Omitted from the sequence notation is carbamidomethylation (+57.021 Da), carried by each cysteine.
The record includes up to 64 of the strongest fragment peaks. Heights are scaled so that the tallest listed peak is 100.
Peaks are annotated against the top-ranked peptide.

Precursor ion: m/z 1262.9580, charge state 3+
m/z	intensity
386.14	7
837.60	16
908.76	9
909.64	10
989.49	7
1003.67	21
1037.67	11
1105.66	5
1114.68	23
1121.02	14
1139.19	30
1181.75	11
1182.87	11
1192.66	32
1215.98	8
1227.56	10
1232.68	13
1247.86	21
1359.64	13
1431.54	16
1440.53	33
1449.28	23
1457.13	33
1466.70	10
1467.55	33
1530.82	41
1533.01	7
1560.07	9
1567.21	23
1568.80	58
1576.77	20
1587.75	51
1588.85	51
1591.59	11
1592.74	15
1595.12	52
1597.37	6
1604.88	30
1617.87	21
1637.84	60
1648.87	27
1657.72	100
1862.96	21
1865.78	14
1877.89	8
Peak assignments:
  837.60 y7
  908.76 y8
  1181.75 y10
  1192.66 y21(2+)
  1530.82 y27(2+)
  1587.75 y28(2+)
  1247.86 b11
  1560.07 b14
  1139.19 b21(2+)
  1182.87 b22(2+)
  1440.53 b26(2+)
  1657.72 b30(2+)
  1105.66 y20-H2O(2+)
  1431.54 b26-H2O(2+)
  1003.67 b9 or y9-H2O
  1114.68 y20(2+) or b10-H2O
First choice: VTTIVVNIYEDGVRGCDALNSSLECLAAEYPMVK, probable, 90%
Elemental formula: C163H264N42O55S3
Calculated monoisotopic mass: 3785.8314 Da
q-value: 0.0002
Source protein: Phosducin (Pdc, P20942)
Residues: 133-166
Species: Rattus norvegicus
Order not shown by the fragments: V1-V6, I8-D11, G12-V13, G15-S21, L23-E24, C25-L26, A28-Y30, P31-K34

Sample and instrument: Organism of origin: Rattus norvegicus. Experimental condition: strain: Brown Norway; material: retina. Proteolysis: trypsin. Note that the instrument was LTQ Orbitrap Velos. MS2 resolution: low (0.5 m/z tolerance).